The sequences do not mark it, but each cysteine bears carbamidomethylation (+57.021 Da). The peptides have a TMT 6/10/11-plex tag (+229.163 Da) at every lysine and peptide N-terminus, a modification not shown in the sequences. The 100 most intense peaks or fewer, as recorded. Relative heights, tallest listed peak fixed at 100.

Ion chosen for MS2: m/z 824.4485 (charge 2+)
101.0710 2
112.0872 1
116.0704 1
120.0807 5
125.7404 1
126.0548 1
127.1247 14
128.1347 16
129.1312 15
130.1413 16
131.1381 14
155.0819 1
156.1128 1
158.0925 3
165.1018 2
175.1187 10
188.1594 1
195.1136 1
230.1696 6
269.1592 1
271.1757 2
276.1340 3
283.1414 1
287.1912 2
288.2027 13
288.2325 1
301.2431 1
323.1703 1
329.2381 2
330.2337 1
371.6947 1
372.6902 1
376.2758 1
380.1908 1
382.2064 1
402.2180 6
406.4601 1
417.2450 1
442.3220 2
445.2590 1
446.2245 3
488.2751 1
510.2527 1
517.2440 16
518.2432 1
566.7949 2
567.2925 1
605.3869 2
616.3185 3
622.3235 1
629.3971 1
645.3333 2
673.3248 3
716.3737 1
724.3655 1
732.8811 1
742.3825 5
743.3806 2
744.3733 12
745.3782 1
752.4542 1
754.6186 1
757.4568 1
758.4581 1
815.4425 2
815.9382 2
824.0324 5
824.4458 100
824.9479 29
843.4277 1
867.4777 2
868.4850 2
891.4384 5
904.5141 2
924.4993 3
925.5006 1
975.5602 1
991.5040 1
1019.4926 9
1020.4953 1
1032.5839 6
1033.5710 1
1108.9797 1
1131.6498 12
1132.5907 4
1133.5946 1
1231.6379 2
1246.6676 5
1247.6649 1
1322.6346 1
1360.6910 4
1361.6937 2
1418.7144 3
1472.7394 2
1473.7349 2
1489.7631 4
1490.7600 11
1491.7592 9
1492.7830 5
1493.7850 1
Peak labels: 175.1187 y1, 288.2027 y2, 417.2450 y3, 629.3971 y5, 757.4568 y6, 904.5141 y7, 975.5602 y8, 1032.5839 y9, 1131.6498 y10, 1246.6676 y11, 287.1912 b1, 402.2180 b2, 517.2440 b3, 616.3185 b4, 744.3733 b6, 891.4384 b7, 1019.4926 b8, 1132.5907 b9, 1231.6379 b10, 1360.6910 b11, 158.0925 y1-NH3, 271.1757 y2-NH3, 716.3737 a6, 991.5040 a8, 815.4425 precursor-H2O^2, 824.4458 precursor^2, 276.1340 internal FQ, 101.0710 immonium Q, 112.0872 immonium R-NH3, 120.0807 immonium F, 230.1696 cleaved tag, 127.1247 tag reporter, 128.1347 tag reporter, 129.1312 tag reporter, 130.1413 tag reporter, 131.1381 tag reporter, 518.2432 b3 M+1, 745.3782 b6 M+1, 758.4581 y6 M+1, 815.9382 precursor-H2O^2 M+1, 824.9479 precursor^2 M+1, 1020.4953 b8 M+1, 1133.5946 b9 M+1, 1247.6649 y11 M+1, 1361.6937 b11 M+1
Top hit: GDDVGAFQLVELR (near certain)
Molecular formula: C70[13C]4H119N18[15N]O23
Theoretical neutral mass: 1646.8831 Da
Precursor mass error: -0.4 ppm
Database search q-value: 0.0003
From protein: Sad1 and UNC84 domain containing 2 (SUN2, A0A8V0YMK5)
Location: 662-674
Species: Gallus gallus
Observed mass: 1646.882 Da
Order not fixed by the main ion series: none

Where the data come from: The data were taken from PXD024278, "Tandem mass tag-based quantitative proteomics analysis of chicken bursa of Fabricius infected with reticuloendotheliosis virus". organism=Gallus gallus. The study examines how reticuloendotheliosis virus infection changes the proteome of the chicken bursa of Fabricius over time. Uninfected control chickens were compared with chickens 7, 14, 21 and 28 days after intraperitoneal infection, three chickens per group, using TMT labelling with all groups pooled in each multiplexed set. Proteins were subjected to digestion with trypsin. MS instrument: Q Exactive Plus | fragmentation: HCD.